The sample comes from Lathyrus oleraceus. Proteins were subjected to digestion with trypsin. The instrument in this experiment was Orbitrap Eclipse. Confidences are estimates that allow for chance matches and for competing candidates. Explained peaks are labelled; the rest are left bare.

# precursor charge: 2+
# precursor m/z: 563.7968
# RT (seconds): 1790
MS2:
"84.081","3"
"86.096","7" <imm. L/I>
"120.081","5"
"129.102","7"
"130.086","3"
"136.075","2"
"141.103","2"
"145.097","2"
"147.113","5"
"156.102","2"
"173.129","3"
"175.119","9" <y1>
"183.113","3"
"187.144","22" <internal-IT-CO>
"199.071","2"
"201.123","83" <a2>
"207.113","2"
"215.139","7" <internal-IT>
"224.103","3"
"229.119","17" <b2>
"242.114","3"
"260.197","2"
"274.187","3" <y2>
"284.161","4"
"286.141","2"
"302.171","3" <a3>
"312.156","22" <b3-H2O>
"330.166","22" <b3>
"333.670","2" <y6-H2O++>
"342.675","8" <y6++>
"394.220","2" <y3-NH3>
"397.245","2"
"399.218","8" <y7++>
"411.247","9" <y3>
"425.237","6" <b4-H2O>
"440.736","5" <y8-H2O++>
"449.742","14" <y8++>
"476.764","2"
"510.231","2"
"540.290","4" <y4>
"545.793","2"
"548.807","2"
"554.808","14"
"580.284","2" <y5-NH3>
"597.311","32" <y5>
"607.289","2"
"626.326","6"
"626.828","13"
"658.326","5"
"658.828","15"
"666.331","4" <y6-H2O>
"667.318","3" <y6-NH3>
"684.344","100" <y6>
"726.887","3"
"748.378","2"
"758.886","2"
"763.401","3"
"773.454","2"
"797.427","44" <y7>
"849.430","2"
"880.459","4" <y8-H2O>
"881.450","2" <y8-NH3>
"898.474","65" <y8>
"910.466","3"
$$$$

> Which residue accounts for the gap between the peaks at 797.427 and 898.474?
It works out to 101.047, which fits threonine (T) (residue mass 101.048).

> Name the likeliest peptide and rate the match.
DITLSGEHVR 0.99